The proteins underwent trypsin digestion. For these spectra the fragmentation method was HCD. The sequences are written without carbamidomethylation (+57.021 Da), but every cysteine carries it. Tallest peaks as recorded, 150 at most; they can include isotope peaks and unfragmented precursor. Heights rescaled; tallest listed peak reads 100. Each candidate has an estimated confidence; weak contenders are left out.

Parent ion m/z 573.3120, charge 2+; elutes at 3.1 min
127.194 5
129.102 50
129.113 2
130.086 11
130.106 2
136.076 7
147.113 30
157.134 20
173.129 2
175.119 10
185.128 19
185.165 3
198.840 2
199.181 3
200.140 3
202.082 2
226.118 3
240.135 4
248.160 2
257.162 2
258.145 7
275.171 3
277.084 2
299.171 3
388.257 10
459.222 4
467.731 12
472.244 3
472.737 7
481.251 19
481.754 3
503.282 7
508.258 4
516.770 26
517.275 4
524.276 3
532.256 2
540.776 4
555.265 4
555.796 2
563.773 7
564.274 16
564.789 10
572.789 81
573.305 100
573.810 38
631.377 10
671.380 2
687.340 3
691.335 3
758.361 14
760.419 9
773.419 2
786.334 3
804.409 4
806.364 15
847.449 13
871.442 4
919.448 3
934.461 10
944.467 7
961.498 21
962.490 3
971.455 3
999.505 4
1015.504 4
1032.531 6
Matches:
  LANSEKDLQK: 0.99
Modifications: none
Explained intensity: 46%
Bonds covered: 9 of 9
Residues whose order the peaks leave open: none
Marked peaks: 129.102 is y1-H2O, 130.086 is y1-NH3, 130.106 is y1-H2O 13C, 147.113 is y1, 157.134 is a2, 185.128 is b2, 202.082 is int NS, 257.162 is y2-H2O, 258.145 is y2-NH3, 275.171 is y2, 299.171 is b3, 388.257 is y3, 459.222 is int NSEK, 472.244 is y8-H2O++, 472.737 is y8-NH3++, 481.251 is y8++, 481.754 is y8++ 13C, 503.282 is y4, 508.258 is y9-NH3++, 516.770 is y9++, 517.275 is y9++ 13C, 631.377 is y5, 758.361 is b7, 760.419 is y6, 847.449 is y7, 944.467 is y8-NH3, 961.498 is y8, 999.505 is b9, 1015.504 is y9-NH3, 1032.531 is y9